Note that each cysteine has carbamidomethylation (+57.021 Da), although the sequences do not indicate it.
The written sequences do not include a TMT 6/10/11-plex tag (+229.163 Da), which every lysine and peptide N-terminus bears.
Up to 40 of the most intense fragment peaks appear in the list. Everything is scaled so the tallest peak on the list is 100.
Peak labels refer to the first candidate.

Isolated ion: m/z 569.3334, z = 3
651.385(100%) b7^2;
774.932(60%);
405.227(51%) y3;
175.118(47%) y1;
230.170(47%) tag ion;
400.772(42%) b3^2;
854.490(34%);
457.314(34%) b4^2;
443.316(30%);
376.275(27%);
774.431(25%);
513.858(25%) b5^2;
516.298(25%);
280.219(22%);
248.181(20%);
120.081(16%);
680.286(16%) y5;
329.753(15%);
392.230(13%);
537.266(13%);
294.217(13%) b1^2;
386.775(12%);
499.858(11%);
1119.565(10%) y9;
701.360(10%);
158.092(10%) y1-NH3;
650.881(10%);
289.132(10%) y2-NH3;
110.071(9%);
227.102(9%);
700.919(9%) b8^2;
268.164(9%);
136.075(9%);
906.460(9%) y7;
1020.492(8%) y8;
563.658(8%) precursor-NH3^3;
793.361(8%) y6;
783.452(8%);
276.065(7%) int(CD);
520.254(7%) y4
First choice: KVNLICDVMR [very high]
Modifications: only the fixed ones
Molecular formula: C68[13C]8H134N18[15N]2O19S2
Precursor mass error: -0.1 ppm
Cleavages seen: 9 of 9
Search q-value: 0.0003
From protein: Elongator complex protein 1 (IKBKAP, A0A8V0Y4F4)
Location: 816-825
Neutral mass: 1704.978 Da
Order not fixed by the main ion series: none

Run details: Sample origin: Gallus gallus. Experimental condition: strain: specific-pathogen-free chicken; material: bursa of Fabricius; fraction: 5. The sample was digested using trypsin. The spectra come from Q Exactive Plus, and fragmentation was by HCD.